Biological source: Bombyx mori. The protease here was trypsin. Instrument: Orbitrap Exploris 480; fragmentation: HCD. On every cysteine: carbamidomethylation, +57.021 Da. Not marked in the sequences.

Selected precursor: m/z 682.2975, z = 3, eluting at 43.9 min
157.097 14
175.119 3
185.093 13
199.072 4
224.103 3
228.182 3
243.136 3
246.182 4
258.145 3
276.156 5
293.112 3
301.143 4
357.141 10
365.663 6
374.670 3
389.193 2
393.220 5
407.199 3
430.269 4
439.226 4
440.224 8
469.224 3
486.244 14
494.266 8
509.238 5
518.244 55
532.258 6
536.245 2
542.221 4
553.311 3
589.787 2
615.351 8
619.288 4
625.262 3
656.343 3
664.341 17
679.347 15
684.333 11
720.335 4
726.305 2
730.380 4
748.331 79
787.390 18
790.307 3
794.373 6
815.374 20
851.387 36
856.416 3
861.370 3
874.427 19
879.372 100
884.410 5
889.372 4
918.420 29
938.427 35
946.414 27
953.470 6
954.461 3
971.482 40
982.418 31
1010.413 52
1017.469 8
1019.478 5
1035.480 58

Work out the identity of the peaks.
157.097 (int. PS-CO), 185.093 (int. PS), 228.182 (a(2)), 246.182 (y(2)), 301.143 (b(5)-H2O^2), 357.141 (int. PSGD), 365.663 (b(6)-H2O^2), 374.670 (b(6)^2), 393.220 (y(3)), 430.269 (y(4)-CH4SO), 486.244 (y(10)-CH4SO^2), 494.266 (y(4)), 509.238 (y(10)-H2O^2), 518.244 (y(10)^2), 532.258 (b(4)), 542.221 (int. PSGDGQ), 615.351 (y(6)-CH4SO), 619.288 (b(5)), 679.347 (y(6)), 684.333 (b(6)-CH4SO), 720.335 (a(6)), 730.380 (y(7)-CH4SO), 748.331 (b(6)), 794.373 (y(7)), 815.374 (b(7)-CH4SO), 851.387 (y(8)), 874.427 (y(9)-CH4SO), 879.372 (b(7)), 938.427 (y(9)), 946.414 (b(8)-CH4SO), 971.482 (y(10)-CH4SO), 982.418 (a(8)), 1010.413 (b(8)), 1017.469 (y(10)-H2O), 1035.480 (y(10))

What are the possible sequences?
RVM[Oxidation]ESEMMPSGDGQTM[Oxidation]VK, 99%

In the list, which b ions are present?
b4, b5, b6, b7 and b8.

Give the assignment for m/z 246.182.
It is y(2) at m/z 246.182: the last 2 residues (VK), charge 1+.

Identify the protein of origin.
Sex-specific storage-protein 1 (SP1, P09179), residues 589 to 606 (other genes whose proteins hold it: 1).